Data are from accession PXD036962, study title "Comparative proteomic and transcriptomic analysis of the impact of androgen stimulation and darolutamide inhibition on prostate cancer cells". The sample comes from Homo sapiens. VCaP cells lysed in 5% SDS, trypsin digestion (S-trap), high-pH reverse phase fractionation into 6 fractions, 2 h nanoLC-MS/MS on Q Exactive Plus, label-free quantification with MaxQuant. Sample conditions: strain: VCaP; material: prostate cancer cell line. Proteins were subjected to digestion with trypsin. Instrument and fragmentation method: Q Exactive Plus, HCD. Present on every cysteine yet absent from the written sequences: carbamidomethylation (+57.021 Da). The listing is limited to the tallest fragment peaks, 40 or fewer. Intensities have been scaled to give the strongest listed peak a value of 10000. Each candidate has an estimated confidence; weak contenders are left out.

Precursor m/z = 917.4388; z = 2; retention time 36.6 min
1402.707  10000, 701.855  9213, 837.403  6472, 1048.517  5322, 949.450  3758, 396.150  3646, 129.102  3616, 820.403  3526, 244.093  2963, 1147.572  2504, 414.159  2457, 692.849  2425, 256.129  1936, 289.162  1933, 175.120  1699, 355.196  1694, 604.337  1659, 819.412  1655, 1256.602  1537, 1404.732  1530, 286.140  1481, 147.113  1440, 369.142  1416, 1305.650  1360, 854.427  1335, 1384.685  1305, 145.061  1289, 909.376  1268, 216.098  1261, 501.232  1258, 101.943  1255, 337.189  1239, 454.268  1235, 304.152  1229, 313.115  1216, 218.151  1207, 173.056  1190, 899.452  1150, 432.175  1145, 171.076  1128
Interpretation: STN[+0.9840]GAPGTVVESEEEKAK
Estimated confidence: 95%
Chemical formula: C75H124N20O33
Theoretical neutral mass: 1832.8640 Da
Error: -0.5 ppm
Source protein: Zinc finger protein 385B (ZNF385B, Q569K4)
Location: 265-282
Neutral mass: 1832.863 Da
Assignments:
y1-H2O	129.102
int. N[+0.9840]G-CO	145.061
y1	147.113
b2-H2O	171.076
int. N[+0.9840]G	173.056
y2	218.151
int. N[+0.9840]GA	244.093
int. PGT	256.129
int. PGTV	355.196
b5-H2O	414.159
b5	432.175
int. PGTVV	454.268
y5	604.337
y13-H2O^2+	692.849
y13^2+	701.855
y7	820.403
y8	949.450
y9	1048.517
y10	1147.572
y12	1305.650
y13-H2O	1384.685
y13	1402.707